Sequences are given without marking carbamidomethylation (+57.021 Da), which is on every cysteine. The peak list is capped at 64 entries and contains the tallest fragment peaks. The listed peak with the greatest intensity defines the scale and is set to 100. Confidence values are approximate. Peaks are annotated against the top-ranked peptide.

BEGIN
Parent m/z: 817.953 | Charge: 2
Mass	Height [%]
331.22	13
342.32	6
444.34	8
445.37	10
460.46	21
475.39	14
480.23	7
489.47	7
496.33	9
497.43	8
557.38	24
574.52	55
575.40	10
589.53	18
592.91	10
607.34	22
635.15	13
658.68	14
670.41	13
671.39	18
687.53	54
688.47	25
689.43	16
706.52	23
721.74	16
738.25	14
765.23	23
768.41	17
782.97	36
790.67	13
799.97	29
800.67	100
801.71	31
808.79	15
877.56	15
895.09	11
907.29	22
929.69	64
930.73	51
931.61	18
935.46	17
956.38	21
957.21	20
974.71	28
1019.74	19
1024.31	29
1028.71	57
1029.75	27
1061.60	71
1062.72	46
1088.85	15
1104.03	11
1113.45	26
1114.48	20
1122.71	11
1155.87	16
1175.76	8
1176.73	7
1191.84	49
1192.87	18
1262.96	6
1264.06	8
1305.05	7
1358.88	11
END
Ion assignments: 800.67 [y7], 1061.60 [b9], 929.69 [y8], 1028.71 [y9], 574.52 [y5], 687.53 [y6], 1191.84 [y10], 1062.72 [b9 isotope], 801.71 [y7 isotope], 1029.75 [y9 isotope], 706.52 [b6], 607.34 [b5], 460.46 [y4], 1192.87 [y10 isotope], 331.22 [b3], 1358.88 [b12-NH3], 575.40 [y5 isotope], 444.34 [b4], 1175.76 [b10], 1305.05 [y11], 1176.73 [b10 isotope]
Suggested sequence: NSELYVELINSILK (confidence 99%)
Mods: none; Elemental formula: C74H123N17O24; Theoretical neutral mass: 1633.8927 Da; Protein match: Uncharacterized protein (NWMN_0752, A0A0H3KF72); Taxon: Staphylococcus aureus; Order not shown by the fragments: N1-E3, S11-K14

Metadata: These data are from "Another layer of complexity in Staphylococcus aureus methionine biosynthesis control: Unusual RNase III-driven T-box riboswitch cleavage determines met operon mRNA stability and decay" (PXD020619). Species of origin: Staphylococcus aureus subsp. aureus str. Newman. Experimental condition: strain: Newman; material: cells; medium: chemically defined medium without methionine; treatment: methionine addition after methionine deprivation; dose: 10 mM methionine. Digested with trypsin. Low-resolution MS/MS; allow 0.5 m/z on fragment masses.